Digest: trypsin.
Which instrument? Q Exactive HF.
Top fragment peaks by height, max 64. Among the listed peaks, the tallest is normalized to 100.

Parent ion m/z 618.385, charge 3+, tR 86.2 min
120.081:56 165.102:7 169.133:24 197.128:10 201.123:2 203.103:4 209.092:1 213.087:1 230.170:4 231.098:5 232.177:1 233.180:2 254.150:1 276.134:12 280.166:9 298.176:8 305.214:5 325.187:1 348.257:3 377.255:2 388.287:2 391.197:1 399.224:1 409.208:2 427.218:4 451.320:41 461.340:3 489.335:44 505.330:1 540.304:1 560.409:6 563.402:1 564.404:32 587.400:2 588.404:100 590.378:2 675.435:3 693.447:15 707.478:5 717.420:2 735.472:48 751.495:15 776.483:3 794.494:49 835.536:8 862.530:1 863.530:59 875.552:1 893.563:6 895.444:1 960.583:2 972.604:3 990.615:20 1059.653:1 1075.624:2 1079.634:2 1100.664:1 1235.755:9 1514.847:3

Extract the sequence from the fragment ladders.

The 3+ precursor ion, m/z 618.385, has neutral mass 1852.133 Da.

The y ladder begins at 19.018 (water plus a proton) and is read from the C-terminus:
y1 451.320: +432.302 = K(+304.21)
y2 564.404: +113.084 = L/I
y3 693.447: +129.043 = E
y4 794.494: +101.047 = T
y5 893.563: +99.069 = V
y6 990.615: +97.052 = P
Difference between MH+ and the last y ion: 862.53 = a stretch of undetermined residues

Reading the b ions from the N-terminus, with a proton (1.007) as the start:
b2 489.335: +488.328 = possibly A + L/I, after taking off the terminal +304.21 (order not shown)
b3 588.404: +99.069 = V
b4 735.472: +147.068 = F
b5 863.530: +128.058 = Q
b6 960.583: +97.053 = P
b7 1059.653: +99.070 = V

What the steps support is [gap 488.328]VFQPVTELK(tmtpro); they leave the rest open. Any L could be I.

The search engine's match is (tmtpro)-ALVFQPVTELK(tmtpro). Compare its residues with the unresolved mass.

(tmtpro)-AL accounts for the 488.328 gap (calc. 488.328).
Calculated mass 1852.132 Da; observed 1852.133 Da.

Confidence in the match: 99%
Ions assigned: imm F (120.081), PV-28 internal (169.133), PV internal (197.128), VT internal (201.123), TE-28 internal (203.103), TE-18 internal (213.087), TE internal (231.098), FQ internal (276.134), PVT-18 internal (280.166), PVT internal (298.176), tag ion (305.214), QPV internal (325.187), a1 (348.257), PVTE internal (427.218), y1 (451.320), a2 (461.340), b2 (489.335), PVTEL internal (540.304), a3 (560.409), y2 (564.404), b3 (588.404), y3-18 (675.435), y3 (693.447), a4 (707.478), b4 (735.472), y4-18 (776.483), y4 (794.494), a5 (835.536), b5 (863.530), y5-18 (875.552), y5 (893.563), b6 (960.583), y6-18 (972.604), y6 (990.615), b7 (1059.653), y7-18 (1100.664)